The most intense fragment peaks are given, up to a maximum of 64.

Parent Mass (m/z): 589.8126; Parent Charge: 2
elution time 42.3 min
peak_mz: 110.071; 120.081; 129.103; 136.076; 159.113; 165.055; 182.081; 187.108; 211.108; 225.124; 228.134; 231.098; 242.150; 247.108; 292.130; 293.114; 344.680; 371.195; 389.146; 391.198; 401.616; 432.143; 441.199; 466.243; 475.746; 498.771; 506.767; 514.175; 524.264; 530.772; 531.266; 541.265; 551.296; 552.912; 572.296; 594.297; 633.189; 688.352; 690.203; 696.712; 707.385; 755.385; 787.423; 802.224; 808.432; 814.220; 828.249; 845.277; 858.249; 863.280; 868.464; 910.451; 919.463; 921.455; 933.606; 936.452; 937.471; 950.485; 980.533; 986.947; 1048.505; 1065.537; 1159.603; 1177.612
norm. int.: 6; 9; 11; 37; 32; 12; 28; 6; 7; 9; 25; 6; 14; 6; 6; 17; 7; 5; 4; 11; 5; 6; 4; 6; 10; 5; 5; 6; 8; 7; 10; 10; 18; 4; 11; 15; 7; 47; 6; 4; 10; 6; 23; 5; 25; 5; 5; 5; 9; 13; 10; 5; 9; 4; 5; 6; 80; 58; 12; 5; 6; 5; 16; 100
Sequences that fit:
1) IQETLQRQY 0.99
Modifications: none
Chemical formula: C51H83N15O17
Organism: Homo sapiens
Observed mass: 1177.611 Da
Ions assigned:
immonium Y: 136.076
y1: 182.081
b2-NH3: 225.124
b2: 242.150
y2-H2O: 292.130
y2-NH3: 293.114
b3: 371.195
y3: 466.243
y8-H2O++: 524.264
y4: 594.297
y5: 707.385
y6: 808.432
y7-H2O: 919.463
y7: 937.471
y8-NH3: 1048.505
y8: 1065.537
Likely interfering peptide: VQYVHTQRF (2+), giving b2 228.134, b3 391.198, y4 551.296, y5 688.352, y6 787.423, y7 950.485

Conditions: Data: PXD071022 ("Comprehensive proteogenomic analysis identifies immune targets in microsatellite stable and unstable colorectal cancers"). The sample analysed here came from Homo sapiens. Undigested sample; no protease applied. What were the spectra measured on? Orbitrap Ascend.